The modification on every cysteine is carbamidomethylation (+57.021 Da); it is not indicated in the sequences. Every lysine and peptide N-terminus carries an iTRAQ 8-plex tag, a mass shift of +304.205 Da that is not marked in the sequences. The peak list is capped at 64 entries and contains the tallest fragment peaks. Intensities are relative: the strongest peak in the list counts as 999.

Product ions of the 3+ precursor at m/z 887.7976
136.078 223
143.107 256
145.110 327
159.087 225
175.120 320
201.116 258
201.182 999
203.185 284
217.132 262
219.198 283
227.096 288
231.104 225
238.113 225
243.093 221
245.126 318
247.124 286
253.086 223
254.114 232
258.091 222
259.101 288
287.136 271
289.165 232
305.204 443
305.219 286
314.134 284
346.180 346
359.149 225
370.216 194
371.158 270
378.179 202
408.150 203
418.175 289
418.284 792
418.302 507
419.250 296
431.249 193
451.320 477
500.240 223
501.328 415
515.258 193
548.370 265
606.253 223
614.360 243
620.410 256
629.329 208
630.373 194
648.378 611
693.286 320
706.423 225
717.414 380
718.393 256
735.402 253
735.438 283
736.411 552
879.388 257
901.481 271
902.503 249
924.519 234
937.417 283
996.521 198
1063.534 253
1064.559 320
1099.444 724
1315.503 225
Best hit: NVSSILGFDSNQLPANAPIEDR, toss-up, 60% or LPSEM(ox)NAQGDKVHNPAGDR at M+1, long shot, 5% or other, long shot, 35%
The evidence is split between these peptides.
Peaks accounted for (top candidate): 175.120 -> y1, 629.329 -> y5, 419.250 -> b1, 1063.534 -> y20-H2O++

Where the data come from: Species of origin: Rattus norvegicus. Sample conditions: strain: Sprague-Dawley; material: whole brain tissue; time: 24 h after surgery; mixed groups: cecal ligation and puncture sepsis and sham surgery. The protease used was trypsin. The experiment used TripleTOF 5600 as its mass spectrometer.